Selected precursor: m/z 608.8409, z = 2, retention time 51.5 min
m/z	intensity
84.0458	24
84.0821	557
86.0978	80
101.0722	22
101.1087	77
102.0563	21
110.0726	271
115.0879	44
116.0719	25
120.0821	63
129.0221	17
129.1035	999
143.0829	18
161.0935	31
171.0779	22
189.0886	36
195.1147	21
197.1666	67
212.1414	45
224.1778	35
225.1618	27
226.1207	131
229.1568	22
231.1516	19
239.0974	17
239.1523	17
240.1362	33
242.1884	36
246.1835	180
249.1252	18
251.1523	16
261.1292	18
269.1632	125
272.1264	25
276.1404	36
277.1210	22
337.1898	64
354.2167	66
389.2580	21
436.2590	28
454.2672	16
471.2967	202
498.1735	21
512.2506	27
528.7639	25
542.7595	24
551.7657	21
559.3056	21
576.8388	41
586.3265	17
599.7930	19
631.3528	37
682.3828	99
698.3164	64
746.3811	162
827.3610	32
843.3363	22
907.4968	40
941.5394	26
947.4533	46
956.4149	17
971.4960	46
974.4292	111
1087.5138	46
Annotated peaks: 246.1835: y2, 471.2967: y4, 586.3265: y5, 941.5394: y8, 276.1404: b2, 631.3528: b5, 746.3811: b6, 971.4960: b8, 229.1568: y2-NH3, 454.2672: y4-NH3, 682.3828: y6-NH3, 212.1414: b2-CH4SO, 907.4968: b8-CH4SO, 101.1087: a1, 576.8388: prec-CH4SO(2+), 354.2167: internal-PQK, 84.0458: imm E-H2O, 84.0821: imm K-NH3, 86.0978: imm L/I, 101.0722: imm Q, 102.0563: imm E
Candidates, best first:
1. KM(+15.99)LEIDPQKV [90%]
PTMs: oxidation on M2 | Molecular formula: C53H93N13O17S | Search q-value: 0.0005
Further peaks fit a co-eluting peptide: KLFEGENEHL, 2+, precursor 608.31. Ions: 242.1884: b2, 269.1632: y2, 389.2580: b3, 512.2506: y4, 698.3164: y6, 827.3610: y7, 947.4533: b8, 974.4292: y8, 1087.5138: y9

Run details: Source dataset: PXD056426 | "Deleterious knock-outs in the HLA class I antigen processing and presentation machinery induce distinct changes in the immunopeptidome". Organism(s): Homo sapiens. The study examines how knocking out single genes of the HLA class I antigen processing and presentation machinery (B2M, TAP1, TAP2, TAPBP, IRF2, PDIA3, ERAP1, GANAB, SPPL3, CANX, CALR) in isogenic HAP1 cells changes the presented immunopeptidome compared with wild type cells. Three biological replicates per clone were immunoprecipitated for HLA-I peptides and measured by DDA and DIA, alongside shotgun proteomics. Recorded for this sample: strain: HAP1; material: cultured cells; extract: HLA class I immunopeptides (W6/32 immunoprecipitation). These peptides were analyzed without prior protease digestion. Which instrument and fragmentation? Q Exactive HF and HCD.